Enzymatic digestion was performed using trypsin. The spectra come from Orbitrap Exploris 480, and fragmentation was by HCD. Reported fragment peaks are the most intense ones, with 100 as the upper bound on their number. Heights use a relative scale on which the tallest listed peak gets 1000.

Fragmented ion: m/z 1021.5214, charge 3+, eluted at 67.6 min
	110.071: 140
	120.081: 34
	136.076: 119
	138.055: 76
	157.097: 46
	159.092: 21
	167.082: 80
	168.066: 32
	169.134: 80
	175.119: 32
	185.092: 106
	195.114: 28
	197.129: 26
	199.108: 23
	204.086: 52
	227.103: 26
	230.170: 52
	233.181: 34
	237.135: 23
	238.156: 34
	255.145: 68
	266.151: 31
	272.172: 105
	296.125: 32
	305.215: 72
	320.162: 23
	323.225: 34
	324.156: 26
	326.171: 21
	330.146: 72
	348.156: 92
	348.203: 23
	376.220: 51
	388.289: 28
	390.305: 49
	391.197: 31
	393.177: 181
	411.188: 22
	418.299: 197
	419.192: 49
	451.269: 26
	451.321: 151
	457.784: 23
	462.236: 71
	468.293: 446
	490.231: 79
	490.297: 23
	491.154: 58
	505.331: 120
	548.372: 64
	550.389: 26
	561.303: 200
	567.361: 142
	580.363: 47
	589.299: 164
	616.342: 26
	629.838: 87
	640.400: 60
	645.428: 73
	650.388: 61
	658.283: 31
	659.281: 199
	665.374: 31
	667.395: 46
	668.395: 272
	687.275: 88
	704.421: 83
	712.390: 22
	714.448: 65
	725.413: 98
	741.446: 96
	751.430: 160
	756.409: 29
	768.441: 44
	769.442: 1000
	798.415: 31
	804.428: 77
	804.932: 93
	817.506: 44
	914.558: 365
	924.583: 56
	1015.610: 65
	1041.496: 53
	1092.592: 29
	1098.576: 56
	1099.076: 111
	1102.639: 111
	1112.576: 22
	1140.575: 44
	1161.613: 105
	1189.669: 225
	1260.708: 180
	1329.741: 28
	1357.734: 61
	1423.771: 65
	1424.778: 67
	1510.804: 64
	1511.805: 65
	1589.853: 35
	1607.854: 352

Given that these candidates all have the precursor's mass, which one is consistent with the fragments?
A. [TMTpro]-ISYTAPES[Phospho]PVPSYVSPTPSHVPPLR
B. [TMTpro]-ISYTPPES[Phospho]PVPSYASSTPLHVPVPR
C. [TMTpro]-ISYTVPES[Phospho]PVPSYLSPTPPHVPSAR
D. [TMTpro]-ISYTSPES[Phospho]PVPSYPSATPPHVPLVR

Best fit: B
Matching b and y ions: 5 for A, 22 for B, 6 for C and 9 for D.

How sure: 0.99
Explained peaks: immonium H = 110.071 | immonium Y = 136.076 | int PS-CO = 157.097 | int PS-H2O = 167.082 | int PV-CO = 169.134 | y1 = 175.119 | int PS = 185.092 | int PP = 195.114 | int PV = 197.129 | int TP = 199.108 | int PE = 227.103 | int HV = 237.135 | y2-NH3 = 255.145 | y2 = 272.172 | cleaved tag = 305.215 | int PPE = 324.156 | int PSY-H2O = 330.146 | int PSY = 348.156 | int PLH = 348.203 | a1 = 390.305 | b1 = 418.299 | int PSYA = 419.192 | y4-NH3 = 451.269 | y8^2 = 457.784 | y4 = 468.293 | int PPES[Phospho] = 491.154 | b2 = 505.331 | y5 = 567.361 | a3 = 640.400 | b3-H2O = 650.388 | b3 = 668.395 | int PPES[Phospho]PV = 687.275 | y6 = 704.421 | y13^2 = 712.390 | a4 = 741.446 | b4-H2O = 751.430 | b4 = 769.442 | y15^2 = 804.428 | y15^2 isotope = 804.932 | y7 = 817.506 | y8 = 914.558 | y9 = 1015.610 | b7 = 1092.592 | y21-H3PO4^2 = 1098.576 | y21-H3PO4^2 isotope = 1099.076 | y10 = 1102.639 | b8-H3PO4 = 1161.613 | y11 = 1189.669 | y12 = 1260.708 | b10-H3PO4 = 1357.734 | y13 = 1423.771 | y13 isotope = 1424.778 | y14 = 1510.804 | y14 isotope = 1511.805 | y15-H2O = 1589.853 | y15 = 1607.854